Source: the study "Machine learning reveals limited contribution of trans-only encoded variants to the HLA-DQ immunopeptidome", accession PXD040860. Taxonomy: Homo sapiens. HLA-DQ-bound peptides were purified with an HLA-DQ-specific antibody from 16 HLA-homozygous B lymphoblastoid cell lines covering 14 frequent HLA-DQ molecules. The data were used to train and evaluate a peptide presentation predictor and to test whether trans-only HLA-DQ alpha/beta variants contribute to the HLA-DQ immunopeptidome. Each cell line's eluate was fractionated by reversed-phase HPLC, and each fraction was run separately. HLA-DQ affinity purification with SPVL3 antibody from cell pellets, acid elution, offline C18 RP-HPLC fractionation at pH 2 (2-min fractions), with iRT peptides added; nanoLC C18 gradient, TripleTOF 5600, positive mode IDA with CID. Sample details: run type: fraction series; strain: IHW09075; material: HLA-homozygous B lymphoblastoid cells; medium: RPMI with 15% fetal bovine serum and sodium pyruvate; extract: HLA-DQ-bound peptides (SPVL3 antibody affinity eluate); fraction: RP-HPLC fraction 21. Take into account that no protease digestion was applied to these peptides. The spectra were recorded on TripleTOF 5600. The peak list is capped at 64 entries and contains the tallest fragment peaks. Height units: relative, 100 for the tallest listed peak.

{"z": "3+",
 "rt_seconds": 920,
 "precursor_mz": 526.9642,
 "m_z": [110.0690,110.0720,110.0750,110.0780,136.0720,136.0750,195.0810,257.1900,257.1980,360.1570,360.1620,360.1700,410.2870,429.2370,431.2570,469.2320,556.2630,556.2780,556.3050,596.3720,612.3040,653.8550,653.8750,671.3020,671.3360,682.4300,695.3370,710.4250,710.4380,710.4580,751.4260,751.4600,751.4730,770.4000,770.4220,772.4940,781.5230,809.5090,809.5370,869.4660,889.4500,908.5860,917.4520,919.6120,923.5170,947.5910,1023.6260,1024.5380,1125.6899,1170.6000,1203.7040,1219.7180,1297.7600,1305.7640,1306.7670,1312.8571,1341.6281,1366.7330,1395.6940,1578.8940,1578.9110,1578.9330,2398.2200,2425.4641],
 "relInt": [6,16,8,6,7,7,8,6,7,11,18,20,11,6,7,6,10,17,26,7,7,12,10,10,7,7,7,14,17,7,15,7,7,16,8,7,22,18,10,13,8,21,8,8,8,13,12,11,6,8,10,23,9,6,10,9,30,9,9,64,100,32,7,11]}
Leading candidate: GSKPRAIVVDPVHGF
Estimated probability: 90%
PTMs: none
Calculated mass: 1577.8678 Da
Mass error: +1.9 ppm
Cleavages seen: 6 of 14
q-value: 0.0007
From protein: Low-density lipoprotein receptor (LDLR, P01130)
Position in protein: 516-530
Protein's organism: Homo sapiens
Observed mass: 1577.871 Da
Order not shown by the fragments: G1-K3, P4-I7, P11-V12, H13-F15
Peak labels: immonium H 110.0720 | y3 360.1700 | y5 556.2780 | y12 2+ 653.8750 | y6 671.3020 | b7 710.4250 | y7 770.4000 | a8 781.5230 | b8 809.5090 | y8 869.4660 | b9 908.5860 | b10 1023.6260 | b12 1219.7180 | y12 1306.7670 | precursor 1578.8940